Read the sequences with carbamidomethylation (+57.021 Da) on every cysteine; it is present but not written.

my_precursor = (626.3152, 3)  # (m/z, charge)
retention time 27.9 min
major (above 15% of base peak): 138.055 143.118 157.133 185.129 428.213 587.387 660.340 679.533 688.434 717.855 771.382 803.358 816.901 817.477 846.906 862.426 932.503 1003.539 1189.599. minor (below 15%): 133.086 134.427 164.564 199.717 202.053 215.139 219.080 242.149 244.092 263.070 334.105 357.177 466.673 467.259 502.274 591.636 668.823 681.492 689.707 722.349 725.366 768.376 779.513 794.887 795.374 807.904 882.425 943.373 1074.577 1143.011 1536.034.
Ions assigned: a2 157.133, b2 185.129, NE internal 244.092, M[Oxidation]D internal 263.070, M[Oxidation]DA internal 334.105, NEI internal 357.177, b4 428.213, y10 2+ 502.274, y6 587.387, y13 2+ 668.823, y7 688.434, y14 2+ 725.366, b7 803.358, y8 817.477, y16 2+ 846.906, y17 2+ 882.425, y9 932.503, y10 1003.539, y11 1074.577, y12 1189.599
Putative peptide: LANEIM[Oxidation]DAAN[Deamidated]ETGAAIKK - 0.99
Elemental formula: C78H133N21O30S | Monoisotopic mass: 1875.9248 Da | Precursor error: -0.5 ppm | Matched intensity: 53% | Protein match: Small ribosomal subunit protein uS7 (rpsG, P74229) | Measured neutral mass: 1875.924 Da | Residues whose order the peaks leave open: N3-E4, G13-K18

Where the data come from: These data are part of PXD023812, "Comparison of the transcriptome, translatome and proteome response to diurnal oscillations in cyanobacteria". Derived from Synechocystis sp. PCC 6803 substr. GT-I. Bead-beating lysis in 8 M urea/TEAB, DTT/CAA reduction-alkylation, Lys-C then trypsin digestion, C18 Sep-Pak cleanup; nanoLC on 50 cm C18 column, 90 min gradient, Q Exactive HF data-dependent Top 8 acquisition. Sample details: strain: PCC 6803 substrain GT-I; material: cells; medium: BG-11; setting: turbidostat photobioreactor, artificial day-night light regime, 7% CO2. Proteins were cut into peptides with trypsin. Instrument used: Q Exactive HF. Fragmentation used: HCD.